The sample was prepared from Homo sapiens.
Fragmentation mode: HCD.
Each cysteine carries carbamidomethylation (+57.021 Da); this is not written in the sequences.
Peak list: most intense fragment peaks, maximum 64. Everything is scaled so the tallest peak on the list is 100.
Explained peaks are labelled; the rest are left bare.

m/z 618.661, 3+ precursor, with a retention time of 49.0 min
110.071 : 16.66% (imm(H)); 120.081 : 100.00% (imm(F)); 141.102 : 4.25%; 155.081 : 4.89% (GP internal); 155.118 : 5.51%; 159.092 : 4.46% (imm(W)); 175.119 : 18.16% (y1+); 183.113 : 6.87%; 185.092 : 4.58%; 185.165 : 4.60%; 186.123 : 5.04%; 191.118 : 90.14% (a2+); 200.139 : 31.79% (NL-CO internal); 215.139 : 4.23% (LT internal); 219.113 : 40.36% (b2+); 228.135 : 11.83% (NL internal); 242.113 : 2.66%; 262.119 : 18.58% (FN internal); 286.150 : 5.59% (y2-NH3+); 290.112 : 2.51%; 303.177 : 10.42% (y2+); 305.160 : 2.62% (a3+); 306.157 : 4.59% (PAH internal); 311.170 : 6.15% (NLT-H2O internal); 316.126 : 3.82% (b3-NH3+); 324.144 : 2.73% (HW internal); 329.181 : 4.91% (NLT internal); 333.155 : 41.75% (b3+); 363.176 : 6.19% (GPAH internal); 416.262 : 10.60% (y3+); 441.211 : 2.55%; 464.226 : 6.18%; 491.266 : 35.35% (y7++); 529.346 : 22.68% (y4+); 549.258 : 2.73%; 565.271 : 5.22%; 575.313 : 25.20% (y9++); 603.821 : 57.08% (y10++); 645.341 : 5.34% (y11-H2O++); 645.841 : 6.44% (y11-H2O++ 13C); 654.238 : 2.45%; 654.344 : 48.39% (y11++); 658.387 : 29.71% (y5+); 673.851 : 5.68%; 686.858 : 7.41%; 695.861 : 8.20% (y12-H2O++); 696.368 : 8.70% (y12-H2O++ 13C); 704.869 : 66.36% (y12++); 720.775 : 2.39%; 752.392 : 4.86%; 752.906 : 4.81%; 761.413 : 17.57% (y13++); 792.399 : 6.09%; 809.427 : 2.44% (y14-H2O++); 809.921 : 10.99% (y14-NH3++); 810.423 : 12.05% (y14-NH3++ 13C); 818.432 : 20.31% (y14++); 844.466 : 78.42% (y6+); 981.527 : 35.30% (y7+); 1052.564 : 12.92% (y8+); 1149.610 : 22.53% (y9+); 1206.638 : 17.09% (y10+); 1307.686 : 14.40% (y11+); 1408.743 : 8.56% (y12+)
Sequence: AFNLTTGPAHWELLQR - confident, 99%
Monoisotopic mass: 1852.9584 Da; Bonds covered: 14 of 15